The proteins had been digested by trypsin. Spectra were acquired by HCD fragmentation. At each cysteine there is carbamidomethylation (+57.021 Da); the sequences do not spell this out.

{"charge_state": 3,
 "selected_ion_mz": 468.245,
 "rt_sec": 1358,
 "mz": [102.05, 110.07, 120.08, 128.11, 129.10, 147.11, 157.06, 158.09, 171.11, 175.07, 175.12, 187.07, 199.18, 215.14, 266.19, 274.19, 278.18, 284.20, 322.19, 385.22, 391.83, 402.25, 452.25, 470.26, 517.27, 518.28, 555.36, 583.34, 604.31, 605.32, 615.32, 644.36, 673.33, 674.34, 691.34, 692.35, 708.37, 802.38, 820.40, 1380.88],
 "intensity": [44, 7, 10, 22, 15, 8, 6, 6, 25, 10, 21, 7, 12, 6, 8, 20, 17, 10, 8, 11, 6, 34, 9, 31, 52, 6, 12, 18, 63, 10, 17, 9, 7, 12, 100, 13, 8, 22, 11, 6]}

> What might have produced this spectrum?
(ac)-LKGELESSDQVR (confidence 99%)

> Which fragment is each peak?
691.34 y6+
604.31 y5+
517.27 y4+
102.05 imm. E
402.25 y3+
470.26 b4+
171.11 b3++
128.11 a1+
802.38 y7-H2O+
175.12 y1+
274.19 y2+
583.34 b5+
385.22 y3-NH3+
175.07 SS internal
284.20 b2+
452.25 b4-H2O+
266.19 b2-H2O+
673.33 y6-H2O+
187.07 GE internal
157.06 SS-H2O internal
158.09 y1-NH3+

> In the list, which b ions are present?
b2, b3, b4 and b5.

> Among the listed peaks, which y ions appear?
y1, y2, y3, y4, y5 and y6.

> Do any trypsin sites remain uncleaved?
1 found, after K2.